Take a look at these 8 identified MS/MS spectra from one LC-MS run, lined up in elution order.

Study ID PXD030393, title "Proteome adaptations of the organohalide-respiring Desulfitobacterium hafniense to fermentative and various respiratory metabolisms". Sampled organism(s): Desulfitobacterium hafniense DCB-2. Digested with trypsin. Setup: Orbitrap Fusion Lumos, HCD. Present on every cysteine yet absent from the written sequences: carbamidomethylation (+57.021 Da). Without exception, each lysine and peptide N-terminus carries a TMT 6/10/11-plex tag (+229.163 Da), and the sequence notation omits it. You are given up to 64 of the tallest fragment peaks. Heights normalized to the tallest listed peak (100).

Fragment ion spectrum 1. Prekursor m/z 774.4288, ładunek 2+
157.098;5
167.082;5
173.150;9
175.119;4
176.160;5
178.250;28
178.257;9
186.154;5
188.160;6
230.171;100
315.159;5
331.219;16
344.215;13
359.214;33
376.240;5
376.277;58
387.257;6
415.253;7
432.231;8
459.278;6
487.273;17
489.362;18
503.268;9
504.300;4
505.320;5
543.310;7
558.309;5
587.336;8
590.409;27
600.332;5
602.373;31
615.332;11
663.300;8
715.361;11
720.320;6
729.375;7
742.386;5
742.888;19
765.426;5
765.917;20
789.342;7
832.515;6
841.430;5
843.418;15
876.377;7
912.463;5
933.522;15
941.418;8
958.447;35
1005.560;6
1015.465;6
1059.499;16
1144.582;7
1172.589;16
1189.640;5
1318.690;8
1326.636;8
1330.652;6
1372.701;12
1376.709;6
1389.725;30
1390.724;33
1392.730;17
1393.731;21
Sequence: EQQNNDTLK, confident, 99%
PTMs: only the fixed ones
Molecular formula: C59[13C]8H112N16[15N]2O23
Annotated peaks:
157.098;5 none
167.082;5 none
173.150;9 none
175.119;4 none
176.160;5 none
178.250;28 none
178.257;9 none
186.154;5 none
188.160;6 none
230.171;100 cleaved tag
315.159;5 none
331.219;16 a1
344.215;13 y4-H2O++
359.214;33 b1
376.240;5 none
376.277;58 y1
387.257;6 none
415.253;7 none
432.231;8 none
459.278;6 a2
487.273;17 b2
489.362;18 y2
503.268;9 none
504.300;4 none
505.320;5 none
543.310;7 none
558.309;5 none
587.336;8 a3
590.409;27 y3
600.332;5 none
602.373;31 none
615.332;11 b3
663.300;8 none
715.361;11 none
720.320;6 none
729.375;7 b4
742.386;5 none
742.888;19 none
765.426;5 precursor-H2O++
765.917;20 precursor-NH3++
789.342;7 none
832.515;6 none
841.430;5 none
843.418;15 b5
876.377;7 none
912.463;5 none
933.522;15 y6
941.418;8 b6-NH3
958.447;35 b6
1005.560;6 none
1015.465;6 none
1059.499;16 b7
1144.582;7 a8
1172.589;16 b8
1189.640;5 y8
1318.690;8 none
1326.636;8 none
1330.652;6 none
1372.701;12 none
1376.709;6 none
1389.725;30 none
1390.724;33 none
1392.730;17 none
1393.731;21 none
Looks chimeric with: NAQGDQTNLK/2 at m/z 773.94, with 415.253 [b2]; 543.310 [b3]; 600.332 [b4]; 715.361 [b5]; 832.515 [y5]

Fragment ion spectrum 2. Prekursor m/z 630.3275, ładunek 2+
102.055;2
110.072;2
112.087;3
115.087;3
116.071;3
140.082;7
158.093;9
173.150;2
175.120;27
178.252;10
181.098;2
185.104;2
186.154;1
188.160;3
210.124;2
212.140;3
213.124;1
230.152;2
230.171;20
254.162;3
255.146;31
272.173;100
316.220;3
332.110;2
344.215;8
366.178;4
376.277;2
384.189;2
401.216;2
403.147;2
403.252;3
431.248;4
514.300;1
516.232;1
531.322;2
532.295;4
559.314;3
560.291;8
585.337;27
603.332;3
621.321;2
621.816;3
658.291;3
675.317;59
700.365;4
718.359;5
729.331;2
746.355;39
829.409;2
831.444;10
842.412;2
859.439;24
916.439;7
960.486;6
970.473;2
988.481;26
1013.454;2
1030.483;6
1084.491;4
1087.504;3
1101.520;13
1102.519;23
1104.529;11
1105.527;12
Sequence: NSEDALEPR, confident, 99%
PTMs: only the fixed ones
Molecular formula: C49[13C]4H87N14[15N]O20
Annotated peaks:
102.055;2 E immonium
110.072;2 none
112.087;3 R-NH3 immonium
115.087;3 none
116.071;3 none
140.082;7 none
158.093;9 y1-NH3
173.150;2 none
175.120;27 y1
178.252;10 none
181.098;2 none
185.104;2 none
186.154;1 none
188.160;3 none
210.124;2 none
212.140;3 none
213.124;1 none
230.152;2 none
230.171;20 cleaved tag
254.162;3 y2-H2O
255.146;31 y2-NH3
272.173;100 y2
316.220;3 a1
332.110;2 internal-SED
344.215;8 b1
366.178;4 none
376.277;2 none
384.189;2 y3-NH3
401.216;2 y3
403.147;2 internal-SEDA
403.252;3 a2
431.248;4 b2
514.300;1 y4
516.232;1 none
531.322;2 none
532.295;4 a3
559.314;3 none
560.291;8 b3
585.337;27 y5
603.332;3 none
621.321;2 precursor-H2O++
621.816;3 precursor-NH3++
658.291;3 b4-NH3
675.317;59 b4
700.365;4 y6
718.359;5 a5
729.331;2 b5-NH3
746.355;39 b5
829.409;2 y7
831.444;10 a6
842.412;2 b6-NH3
859.439;24 b6
916.439;7 y8
960.486;6 a7
970.473;2 b7-H2O
988.481;26 b7
1013.454;2 none
1030.483;6 none
1084.491;4 none
1087.504;3 none
1101.520;13 none
1102.519;23 none
1104.529;11 none
1105.527;12 none

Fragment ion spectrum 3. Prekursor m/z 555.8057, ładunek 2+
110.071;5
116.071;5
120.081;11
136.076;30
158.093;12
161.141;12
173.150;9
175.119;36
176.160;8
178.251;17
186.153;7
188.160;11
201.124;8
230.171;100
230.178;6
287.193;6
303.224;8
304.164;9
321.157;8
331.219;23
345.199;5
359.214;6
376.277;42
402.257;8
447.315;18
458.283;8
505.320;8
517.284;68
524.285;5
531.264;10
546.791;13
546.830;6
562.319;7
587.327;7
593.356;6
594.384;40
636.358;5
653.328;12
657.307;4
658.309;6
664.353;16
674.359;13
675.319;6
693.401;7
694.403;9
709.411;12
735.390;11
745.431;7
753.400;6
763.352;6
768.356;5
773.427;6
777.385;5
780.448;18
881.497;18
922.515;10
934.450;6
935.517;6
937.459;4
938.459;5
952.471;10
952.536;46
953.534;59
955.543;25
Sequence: IDESVYR, confident, 99%
PTMs: only the fixed ones
Molecular formula: C46[13C]4H80N11[15N]O16
Annotated peaks:
110.071;5 none
116.071;5 none
120.081;11 none
136.076;30 Y immonium
158.093;12 y1-NH3
161.141;12 none
173.150;9 none
175.119;36 y1
176.160;8 none
178.251;17 none
186.153;7 none
188.160;11 none
201.124;8 none
230.171;100 cleaved tag
230.178;6 none
287.193;6 none
303.224;8 none
304.164;9 none
321.157;8 y2-NH3
331.219;23 none
345.199;5 none
359.214;6 none
376.277;42 none
402.257;8 none
447.315;18 none
458.283;8 b2
505.320;8 none
517.284;68 none
524.285;5 y4
531.264;10 none
546.791;13 none
546.830;6 none
562.319;7 none
587.327;7 b3
593.356;6 none
594.384;40 none
636.358;5 none
653.328;12 y5
657.307;4 none
658.309;6 none
664.353;16 none
674.359;13 b4
675.319;6 none
693.401;7 none
694.403;9 none
709.411;12 none
735.390;11 none
745.431;7 a5
753.400;6 none
763.352;6 none
768.356;5 y6
773.427;6 b5
777.385;5 none
780.448;18 none
881.497;18 none
922.515;10 none
934.450;6 none
935.517;6 none
937.459;4 none
938.459;5 none
952.471;10 none
952.536;46 none
953.534;59 none
955.543;25 none

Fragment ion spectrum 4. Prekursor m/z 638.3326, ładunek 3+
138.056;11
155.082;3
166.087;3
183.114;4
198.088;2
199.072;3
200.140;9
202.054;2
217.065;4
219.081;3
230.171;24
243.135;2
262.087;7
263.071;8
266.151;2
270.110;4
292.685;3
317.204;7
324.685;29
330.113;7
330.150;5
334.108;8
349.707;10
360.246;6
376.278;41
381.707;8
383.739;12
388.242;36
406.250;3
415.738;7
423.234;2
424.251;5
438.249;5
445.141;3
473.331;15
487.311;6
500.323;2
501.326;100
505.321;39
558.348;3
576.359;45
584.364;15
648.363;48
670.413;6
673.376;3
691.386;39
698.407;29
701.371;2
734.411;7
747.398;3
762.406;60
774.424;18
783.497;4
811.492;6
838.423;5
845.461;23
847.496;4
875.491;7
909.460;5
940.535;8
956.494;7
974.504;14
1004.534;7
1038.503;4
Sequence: SAIM(ox)NIEAM(ox)DAEK, confident, 99%
PTMs: oxidation on M4 and oxidation on M9
Molecular formula: C74[13C]8H139N17[15N]2O28S2
Annotated peaks:
138.056;11 none
155.082;3 none
166.087;3 none
183.114;4 none
198.088;2 none
199.072;3 none
200.140;9 none
202.054;2 none
217.065;4 none
219.081;3 internal-AM(ox)
230.171;24 cleaved tag
243.135;2 internal-IE
262.087;7 internal-M(ox)N
263.071;8 internal-M(ox)D
266.151;2 none
270.110;4 none
292.685;3 none
317.204;7 b1
324.685;29 none
330.113;7 none
330.150;5 none
334.108;8 internal-AM(ox)D
349.707;10 none
360.246;6 a2
376.278;41 y1
381.707;8 none
383.739;12 none
388.242;36 b2
406.250;3 none
415.738;7 none
423.234;2 none
424.251;5 none
438.249;5 none
445.141;3 none
473.331;15 a3
487.311;6 y2-H2O
500.323;2 none
501.326;100 b3
505.321;39 y2
558.348;3 y3-H2O
576.359;45 y3
584.364;15 b4-CH4SO
648.363;48 b4
670.413;6 none
673.376;3 y4-H2O
691.386;39 y4
698.407;29 b5-CH4SO
701.371;2 none
734.411;7 a5
747.398;3 none
762.406;60 b5
774.424;18 y5-CH4SO
783.497;4 none
811.492;6 b6-CH4SO
838.423;5 y5
845.461;23 y6-CH4SO
847.496;4 a6
875.491;7 b6
909.460;5 y6
940.535;8 b7-CH4SO
956.494;7 none
974.504;14 y7-CH4SO
1004.534;7 b7
1038.503;4 y7

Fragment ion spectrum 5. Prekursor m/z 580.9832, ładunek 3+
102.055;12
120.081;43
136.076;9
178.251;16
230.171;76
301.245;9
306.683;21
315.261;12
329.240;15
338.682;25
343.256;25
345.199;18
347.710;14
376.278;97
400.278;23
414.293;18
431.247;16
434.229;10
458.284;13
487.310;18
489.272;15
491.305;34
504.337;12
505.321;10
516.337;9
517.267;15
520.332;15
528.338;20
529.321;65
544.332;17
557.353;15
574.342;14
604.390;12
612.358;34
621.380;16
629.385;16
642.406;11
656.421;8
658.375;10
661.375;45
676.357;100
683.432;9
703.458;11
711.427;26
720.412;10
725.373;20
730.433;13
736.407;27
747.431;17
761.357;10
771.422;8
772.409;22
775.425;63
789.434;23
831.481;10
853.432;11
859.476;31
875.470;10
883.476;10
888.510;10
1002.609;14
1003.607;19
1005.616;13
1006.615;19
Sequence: VAEM(ox)VIQSM(ox)DK, confident, 99%
PTMs: oxidation on M4 and oxidation on M9
Molecular formula: C68[13C]8H131N15[15N]2O24S2
Annotated peaks:
102.055;12 E immonium
120.081;43 none
136.076;9 none
178.251;16 none
230.171;76 cleaved tag
301.245;9 a1
306.683;21 none
315.261;12 none
329.240;15 b1
338.682;25 none
343.256;25 none
345.199;18 none
347.710;14 none
376.278;97 y1
400.278;23 b2
414.293;18 none
431.247;16 none
434.229;10 none
458.284;13 none
487.310;18 none
489.272;15 none
491.305;34 y2
504.337;12 none
505.321;10 none
516.337;9 none
517.267;15 none
520.332;15 none
528.338;20 none
529.321;65 b3
544.332;17 none
557.353;15 none
574.342;14 y3-CH4SO
604.390;12 none
612.358;34 b4-CH4SO
621.380;16 none
629.385;16 none
642.406;11 none
656.421;8 none
658.375;10 none
661.375;45 y4-CH4SO
676.357;100 b4
683.432;9 none
703.458;11 none
711.427;26 b5-CH4SO
720.412;10 none
725.373;20 y4
730.433;13 none
736.407;27 none
747.431;17 a5
761.357;10 none
771.422;8 none
772.409;22 none
775.425;63 b5
789.434;23 y5-CH4SO
831.481;10 none
853.432;11 y5
859.476;31 none
875.470;10 none
883.476;10 none
888.510;10 b6
1002.609;14 none
1003.607;19 none
1005.616;13 none
1006.615;19 none

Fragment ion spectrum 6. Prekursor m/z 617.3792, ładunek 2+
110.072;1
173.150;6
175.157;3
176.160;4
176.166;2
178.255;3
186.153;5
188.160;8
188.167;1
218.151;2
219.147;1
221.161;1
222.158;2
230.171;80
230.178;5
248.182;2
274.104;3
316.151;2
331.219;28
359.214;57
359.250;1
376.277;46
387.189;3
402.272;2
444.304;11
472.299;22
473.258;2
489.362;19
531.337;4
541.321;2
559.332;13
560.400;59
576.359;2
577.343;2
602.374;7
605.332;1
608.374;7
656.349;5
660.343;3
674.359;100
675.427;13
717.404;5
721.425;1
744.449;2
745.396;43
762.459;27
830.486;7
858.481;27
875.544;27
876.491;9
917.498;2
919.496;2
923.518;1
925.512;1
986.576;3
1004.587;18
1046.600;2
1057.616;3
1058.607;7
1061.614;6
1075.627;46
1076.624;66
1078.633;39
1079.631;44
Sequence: ELSDALK, confident, 99%
PTMs: only the fixed ones
Molecular formula: C49[13C]8H98N10[15N]2O17
Annotated peaks:
110.072;1 none
173.150;6 none
175.157;3 none
176.160;4 none
176.166;2 none
178.255;3 none
186.153;5 none
188.160;8 none
188.167;1 none
218.151;2 none
219.147;1 none
221.161;1 none
222.158;2 none
230.171;80 cleaved tag
230.178;5 none
248.182;2 none
274.104;3 internal-SDA
316.151;2 internal-LSD
331.219;28 a1
359.214;57 b1
359.250;1 y1-NH3
376.277;46 y1
387.189;3 internal-LSDA
402.272;2 none
444.304;11 a2
472.299;22 b2
473.258;2 none
489.362;19 y2
531.337;4 a3
541.321;2 b3-H2O
559.332;13 b3
560.400;59 y3
576.359;2 none
577.343;2 none
602.374;7 none
605.332;1 none
608.374;7 precursor-H2O++
656.349;5 b4-H2O
660.343;3 none
674.359;100 b4
675.427;13 y4
717.404;5 a5
721.425;1 none
744.449;2 y5-H2O
745.396;43 b5
762.459;27 y5
830.486;7 a6
858.481;27 b6
875.544;27 y6
876.491;9 none
917.498;2 none
919.496;2 none
923.518;1 none
925.512;1 none
986.576;3 none
1004.587;18 none
1046.600;2 none
1057.616;3 none
1058.607;7 none
1061.614;6 none
1075.627;46 none
1076.624;66 none
1078.633;39 none
1079.631;44 none

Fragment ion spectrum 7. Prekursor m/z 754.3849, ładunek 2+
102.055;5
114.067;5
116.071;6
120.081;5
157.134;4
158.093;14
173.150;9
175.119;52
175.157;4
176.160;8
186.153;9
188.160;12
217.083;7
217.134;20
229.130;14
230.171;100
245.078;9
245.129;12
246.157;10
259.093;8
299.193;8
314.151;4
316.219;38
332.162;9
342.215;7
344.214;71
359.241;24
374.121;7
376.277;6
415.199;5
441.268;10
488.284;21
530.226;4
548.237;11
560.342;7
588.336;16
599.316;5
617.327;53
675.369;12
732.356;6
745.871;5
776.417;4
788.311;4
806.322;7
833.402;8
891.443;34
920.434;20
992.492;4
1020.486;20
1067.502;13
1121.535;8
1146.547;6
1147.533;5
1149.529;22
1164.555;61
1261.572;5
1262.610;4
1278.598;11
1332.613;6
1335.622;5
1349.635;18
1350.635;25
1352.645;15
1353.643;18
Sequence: NPFSTDEELAR, confident, 99%
PTMs: only the fixed ones
Molecular formula: C62[13C]4H103N16[15N]O23
Annotated peaks:
102.055;5 E immonium
114.067;5 none
116.071;6 none
120.081;5 F immonium
157.134;4 none
158.093;14 y1-NH3
173.150;9 none
175.119;52 y1
175.157;4 none
176.160;8 none
186.153;9 none
188.160;12 none
217.083;7 internal-TD
217.134;20 internal-PF-CO
229.130;14 y2-NH3
230.171;100 cleaved tag
245.078;9 internal-DE
245.129;12 internal-PF
246.157;10 y2
259.093;8 internal-EE
299.193;8 none
314.151;4 internal-PFS-H2O
316.219;38 a1
332.162;9 internal-PFS
342.215;7 y3-NH3
344.214;71 b1
359.241;24 y3
374.121;7 internal-DEE
376.277;6 none
415.199;5 none
441.268;10 b2
488.284;21 y4
530.226;4 none
548.237;11 internal-PFSTD
560.342;7 a3
588.336;16 b3
599.316;5 y5-H2O
617.327;53 y5
675.369;12 b4
732.356;6 y6
745.871;5 precursor-NH3++
776.417;4 b5
788.311;4 none
806.322;7 none
833.402;8 y7
891.443;34 b6
920.434;20 y8
992.492;4 a7
1020.486;20 b7
1067.502;13 y9
1121.535;8 a8
1146.547;6 y10-H2O
1147.533;5 y10-NH3
1149.529;22 b8
1164.555;61 y10
1261.572;5 none
1262.610;4 b9
1278.598;11 none
1332.613;6 none
1335.622;5 none
1349.635;18 none
1350.635;25 none
1352.645;15 none
1353.643;18 none

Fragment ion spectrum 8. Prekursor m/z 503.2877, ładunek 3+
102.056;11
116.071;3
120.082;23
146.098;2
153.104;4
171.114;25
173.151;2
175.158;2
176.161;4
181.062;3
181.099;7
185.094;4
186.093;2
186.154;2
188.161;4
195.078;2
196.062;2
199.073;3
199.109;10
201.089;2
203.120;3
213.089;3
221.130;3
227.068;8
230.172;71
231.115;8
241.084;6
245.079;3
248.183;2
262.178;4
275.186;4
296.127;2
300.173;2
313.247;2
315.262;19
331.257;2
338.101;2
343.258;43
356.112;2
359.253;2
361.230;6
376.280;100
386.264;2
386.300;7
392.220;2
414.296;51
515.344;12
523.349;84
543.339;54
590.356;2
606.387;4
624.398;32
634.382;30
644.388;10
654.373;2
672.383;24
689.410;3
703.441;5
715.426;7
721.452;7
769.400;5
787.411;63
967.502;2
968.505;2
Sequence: LAEEDPTFK, confident, 99%
PTMs: only the fixed ones
Molecular formula: C63[13C]8H112N12[15N]2O21
Annotated peaks:
102.056;11 E immonium
116.071;3 none
120.082;23 F immonium
146.098;2 none
153.104;4 none
171.114;25 internal-PT-CO
173.151;2 none
175.158;2 none
176.161;4 none
181.062;3 none
181.099;7 internal-PT-H2O
185.094;4 internal-DP-CO
186.093;2 none
186.154;2 none
188.161;4 none
195.078;2 none
196.062;2 none
199.073;3 none
199.109;10 internal-PT
201.089;2 internal-AE
203.120;3 none
213.089;3 internal-DP
221.130;3 none
227.068;8 internal-ED-H2O
230.172;71 cleaved tag
231.115;8 none
241.084;6 none
245.079;3 internal-ED
248.183;2 none
262.178;4 y2++
275.186;4 none
296.127;2 none
300.173;2 none
313.247;2 none
315.262;19 a1
331.257;2 none
338.101;2 none
343.258;43 b1
356.112;2 none
359.253;2 y1-NH3
361.230;6 y4++
376.280;100 y1
386.264;2 none
386.300;7 a2
392.220;2 none
414.296;51 b2
515.344;12 a3
523.349;84 y2
543.339;54 b3
590.356;2 none
606.387;4 y3-H2O
624.398;32 y3
634.382;30 none
644.388;10 a4
654.373;2 b4-H2O
672.383;24 b4
689.410;3 none
703.441;5 y4-H2O
715.426;7 none
721.452;7 y4
769.400;5 b5-H2O
787.411;63 b5
967.502;2 b7-H2O
968.505;2 b7-H2O 13C